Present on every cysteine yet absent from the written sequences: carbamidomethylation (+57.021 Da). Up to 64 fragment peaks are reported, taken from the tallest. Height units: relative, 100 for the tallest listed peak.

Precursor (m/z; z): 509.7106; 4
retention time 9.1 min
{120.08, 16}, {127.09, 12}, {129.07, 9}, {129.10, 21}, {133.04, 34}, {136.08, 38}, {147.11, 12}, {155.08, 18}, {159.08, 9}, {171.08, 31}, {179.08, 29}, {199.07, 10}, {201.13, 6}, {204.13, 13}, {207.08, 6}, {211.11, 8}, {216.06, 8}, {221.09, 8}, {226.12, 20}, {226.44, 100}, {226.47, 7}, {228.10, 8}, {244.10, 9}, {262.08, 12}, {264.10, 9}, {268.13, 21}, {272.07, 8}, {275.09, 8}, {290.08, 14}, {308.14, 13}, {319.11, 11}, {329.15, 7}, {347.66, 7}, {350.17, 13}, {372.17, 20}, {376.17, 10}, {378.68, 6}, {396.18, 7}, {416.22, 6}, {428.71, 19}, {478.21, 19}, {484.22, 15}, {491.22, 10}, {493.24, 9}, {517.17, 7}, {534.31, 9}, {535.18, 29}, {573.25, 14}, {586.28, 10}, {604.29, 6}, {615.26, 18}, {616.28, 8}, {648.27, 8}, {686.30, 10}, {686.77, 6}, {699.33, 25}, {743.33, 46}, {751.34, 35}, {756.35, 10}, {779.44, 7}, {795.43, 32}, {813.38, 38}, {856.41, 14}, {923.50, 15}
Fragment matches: y1 +K (147.11), y2 +G (204.13), y4 +NC (478.21), y5 +H (615.26), y5^2 (308.14), y6 +A (686.30), y7 +G (743.33), y7^2 (372.17), y8 +I (856.41), y8^2 (428.71), y9^2 +E (493.24), y10^2 +C (573.25), y13^2 +INE (751.34), b2 +TG (159.08), b3 +C (319.11), b5 +TD (535.18), b6 +I (648.27), y1-H2O (129.10), y9-H2O^2 (484.22), b5-H2O (517.17), imm C(cam) (133.04)
Interpretation: TGCTDINECEIGAHNCGK - 99%
Mods: only the fixed ones | Chemical formula: C78H126N26O32S3 | Precursor mass error: -3.0 ppm | Intensity explained: 37% | Species: Homo sapiens

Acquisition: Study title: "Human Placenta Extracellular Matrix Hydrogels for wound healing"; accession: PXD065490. This one is from Homo sapiens. Proteolysis was carried out with trypsin. Run on Orbitrap Exploris 480.